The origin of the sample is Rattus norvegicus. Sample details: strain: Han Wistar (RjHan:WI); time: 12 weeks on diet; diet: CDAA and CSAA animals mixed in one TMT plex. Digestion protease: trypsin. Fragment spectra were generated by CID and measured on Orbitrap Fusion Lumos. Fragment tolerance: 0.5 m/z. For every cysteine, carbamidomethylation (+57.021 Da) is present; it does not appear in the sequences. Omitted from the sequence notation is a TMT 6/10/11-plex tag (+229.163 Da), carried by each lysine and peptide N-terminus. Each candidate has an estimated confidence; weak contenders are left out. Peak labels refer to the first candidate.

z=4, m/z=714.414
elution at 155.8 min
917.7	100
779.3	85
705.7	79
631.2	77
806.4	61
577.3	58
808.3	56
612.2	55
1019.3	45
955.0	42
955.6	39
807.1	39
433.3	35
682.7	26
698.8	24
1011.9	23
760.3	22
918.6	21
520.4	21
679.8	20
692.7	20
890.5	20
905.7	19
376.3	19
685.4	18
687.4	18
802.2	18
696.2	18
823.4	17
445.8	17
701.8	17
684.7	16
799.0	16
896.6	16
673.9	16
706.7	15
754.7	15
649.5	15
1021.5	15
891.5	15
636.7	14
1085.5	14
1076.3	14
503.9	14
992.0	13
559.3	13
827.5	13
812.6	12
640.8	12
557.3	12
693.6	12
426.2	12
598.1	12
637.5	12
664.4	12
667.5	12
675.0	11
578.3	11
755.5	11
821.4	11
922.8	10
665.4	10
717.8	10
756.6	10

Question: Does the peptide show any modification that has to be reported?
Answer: No, nothing to report.

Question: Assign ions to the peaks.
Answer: 376.3 = y1; 433.3 = y2; 520.4 = y3; 559.3 = y4-H2O; 577.3 = y4; 578.3 = y4 iso1; 649.5 = b8^2; 779.3 = y14^2; 806.4 = b12^2; 812.6 = b4; 896.6 = b14-H2O^2; 905.7 = b14^2; 955.0 = b15^2; 1019.3 = b16^2

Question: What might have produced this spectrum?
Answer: AKGPVCLLAGGEPTVQLQGSGK (confident)

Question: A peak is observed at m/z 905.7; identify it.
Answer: The peak at m/z 905.7 belongs to b14^2, i.e. the first 14 residues (AKGPVCLLAGGEPT), charge 2+.